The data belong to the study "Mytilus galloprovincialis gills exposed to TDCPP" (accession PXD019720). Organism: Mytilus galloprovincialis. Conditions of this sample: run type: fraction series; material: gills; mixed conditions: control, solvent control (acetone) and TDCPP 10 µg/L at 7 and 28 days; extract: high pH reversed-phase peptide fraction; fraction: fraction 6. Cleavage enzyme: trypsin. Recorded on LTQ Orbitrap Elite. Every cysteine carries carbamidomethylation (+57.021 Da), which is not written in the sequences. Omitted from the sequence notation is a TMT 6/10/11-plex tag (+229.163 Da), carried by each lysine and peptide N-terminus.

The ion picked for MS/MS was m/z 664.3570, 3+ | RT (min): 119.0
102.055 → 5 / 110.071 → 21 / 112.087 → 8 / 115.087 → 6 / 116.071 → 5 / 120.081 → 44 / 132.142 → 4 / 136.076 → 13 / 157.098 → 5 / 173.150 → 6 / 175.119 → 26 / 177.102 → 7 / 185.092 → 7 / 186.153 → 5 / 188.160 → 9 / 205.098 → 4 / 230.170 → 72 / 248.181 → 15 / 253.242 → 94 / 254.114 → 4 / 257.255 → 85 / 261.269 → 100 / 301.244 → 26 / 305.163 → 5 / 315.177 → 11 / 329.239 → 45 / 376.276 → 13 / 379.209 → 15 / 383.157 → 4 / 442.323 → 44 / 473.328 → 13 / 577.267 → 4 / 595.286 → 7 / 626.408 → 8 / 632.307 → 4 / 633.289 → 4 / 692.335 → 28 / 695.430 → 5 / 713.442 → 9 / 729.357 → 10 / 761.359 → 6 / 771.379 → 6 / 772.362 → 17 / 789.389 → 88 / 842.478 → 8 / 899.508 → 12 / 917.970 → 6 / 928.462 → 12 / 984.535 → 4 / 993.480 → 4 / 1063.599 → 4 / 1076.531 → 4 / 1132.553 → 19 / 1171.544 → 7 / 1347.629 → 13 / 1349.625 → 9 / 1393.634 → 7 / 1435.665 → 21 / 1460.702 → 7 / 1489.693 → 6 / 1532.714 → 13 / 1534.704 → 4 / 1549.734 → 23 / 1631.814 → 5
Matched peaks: [(102.055, "immonium E"), (112.087, "immonium R-NH3"), (120.081, "immonium F"), (157.098, "int. PS-CO"), (175.119, "y1"), (177.102, "int. GF-CO"), (185.092, "int. PS"), (205.098, "int. GF"), (230.170, "tag ion"), (301.244, "a1"), (305.163, "y2-NH3"), (329.239, "b1"), (379.209, "y3"), (442.323, "b2"), (577.267, "y5-H2O"), (595.286, "y5"), (626.408, "b4"), (692.335, "y6"), (695.430, "b5-H2O"), (713.442, "b5"), (771.379, "y7-H2O"), (772.362, "y7-NH3"), (789.389, "y7"), (842.478, "b6"), (899.508, "b7"), (928.462, "y8-NH3"), (1132.553, "y10-NH3"), (1435.665, "y13-NH3"), (1532.714, "y14-NH3"), (1549.734, "y14")]
ID: VIPSSEGFRPPSEGFR
How sure: 99%
Modifications: only the fixed ones
Precursor mass error: +0.8 ppm
Explained intensity: 54%
Cleavages seen: 11 of 15
From protein: Epidermal growth factor receptor kinase substrate 8 (MGAL_10B049922, A0A8B6GL66)
Location: 238-253
Taxon: Mytilus galloprovincialis
Residues whose order the peaks leave open: P3-S4, F8-R9, S12-E13, G14-F15